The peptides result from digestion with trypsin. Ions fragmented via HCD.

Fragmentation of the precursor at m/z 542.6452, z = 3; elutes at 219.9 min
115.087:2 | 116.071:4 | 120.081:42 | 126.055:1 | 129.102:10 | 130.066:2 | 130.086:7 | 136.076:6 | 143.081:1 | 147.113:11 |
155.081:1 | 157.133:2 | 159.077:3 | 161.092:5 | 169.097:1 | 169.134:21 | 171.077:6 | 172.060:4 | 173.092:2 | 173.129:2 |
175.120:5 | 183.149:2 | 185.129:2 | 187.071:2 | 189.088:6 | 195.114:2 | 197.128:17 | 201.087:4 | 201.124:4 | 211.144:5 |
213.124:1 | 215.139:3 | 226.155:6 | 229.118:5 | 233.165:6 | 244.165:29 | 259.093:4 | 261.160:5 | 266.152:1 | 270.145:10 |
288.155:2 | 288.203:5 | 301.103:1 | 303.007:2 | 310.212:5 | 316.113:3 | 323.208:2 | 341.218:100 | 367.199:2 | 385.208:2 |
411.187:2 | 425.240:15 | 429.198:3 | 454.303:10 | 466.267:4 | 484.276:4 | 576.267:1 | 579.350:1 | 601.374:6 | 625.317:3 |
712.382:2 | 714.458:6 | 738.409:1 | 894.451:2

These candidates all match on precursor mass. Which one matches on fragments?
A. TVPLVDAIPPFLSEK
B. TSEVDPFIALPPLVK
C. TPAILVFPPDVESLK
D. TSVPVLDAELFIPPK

The answer is TSVPVLDAELFIPPK, option D.

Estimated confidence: very high, 99%
Explained peaks: {"120.081": "imm(F)", "129.102": "y1-H2O", "130.086": "y1-NH3", "147.113": "y1", "159.077": "int(DA-CO)", "161.092": "a2", "169.134": "int(VP-CO)", "171.077": "b2-H2O", "173.092": "int(AE-CO)", "183.149": "int(IP-CO)", "187.071": "int(DA)", "189.088": "b2", "195.114": "int(PP)", "197.128": "int(VP)", "201.087": "int(AE)", "201.124": "int(LD-CO)", "211.144": "int(IP)", "226.155": "y2-H2O", "229.118": "int(LD)", "233.165": "int(LF-CO)", "244.165": "y2", "261.160": "int(LF)", "270.145": "b3-H2O", "288.155": "b3", "310.212": "int(PVL)", "316.113": "int(DAE)", "323.208": "y3-H2O", "341.218": "y3", "367.199": "b4-H2O", "385.208": "b4", "425.240": "int(PVLD)", "429.198": "int(LDAE)", "454.303": "y4", "466.267": "b5-H2O", "484.276": "b5", "579.350": "b6-H2O", "601.374": "y5", "625.317": "int(PVLDAE)", "712.382": "b7", "714.458": "y6", "894.451": "b9-H2O"}